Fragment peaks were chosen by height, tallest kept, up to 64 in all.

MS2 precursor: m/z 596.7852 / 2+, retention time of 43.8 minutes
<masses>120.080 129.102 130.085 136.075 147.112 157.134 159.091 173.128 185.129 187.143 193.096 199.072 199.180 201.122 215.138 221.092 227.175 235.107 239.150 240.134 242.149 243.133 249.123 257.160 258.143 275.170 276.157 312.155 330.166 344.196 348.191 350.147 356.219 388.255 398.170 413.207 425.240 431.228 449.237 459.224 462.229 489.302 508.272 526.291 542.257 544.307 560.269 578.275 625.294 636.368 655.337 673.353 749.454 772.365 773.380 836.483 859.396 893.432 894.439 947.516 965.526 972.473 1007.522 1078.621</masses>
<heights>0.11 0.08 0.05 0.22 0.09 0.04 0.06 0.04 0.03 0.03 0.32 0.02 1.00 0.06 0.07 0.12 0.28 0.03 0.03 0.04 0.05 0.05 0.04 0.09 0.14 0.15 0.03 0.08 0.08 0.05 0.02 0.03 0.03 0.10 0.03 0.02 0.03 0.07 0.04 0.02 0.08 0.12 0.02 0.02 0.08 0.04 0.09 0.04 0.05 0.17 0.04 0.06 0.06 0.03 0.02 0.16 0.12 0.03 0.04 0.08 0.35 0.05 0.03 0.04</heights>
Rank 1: GYLSFYWEK
Probability: 0.99
Next best: none close
PTMs: none
Calculated mass: 1191.5601 Da
Mass error: -3.5 ppm
Share of listed intensity explained: 28%
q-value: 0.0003
Fragment annotation: {"120.080": "Imm-F", "129.102": "y1-H2O", "130.085": "y1-NH3", "136.075": "Imm-Y", "147.112": "y1", "159.091": "Imm-W", "193.096": "a2", "221.092": "b2", "258.143": "y2-H2O", "276.157": "y2", "348.191": "internal LSF", "398.170": "internal SFY", "462.229": "y3", "625.294": "y4", "772.365": "y5", "859.396": "y6", "972.473": "y7"}
Apparently also in the isolation window: LIESLFTIQK/2 at m/z 596.35, with b2 227.175, y2 275.170, b3 356.219, y3 388.255, y4 489.302, y5 636.368, y6 749.454, y7 836.483, y8 965.526

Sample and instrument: Protease: trypsin. Setup: Orbitrap Exploris 480, HCD.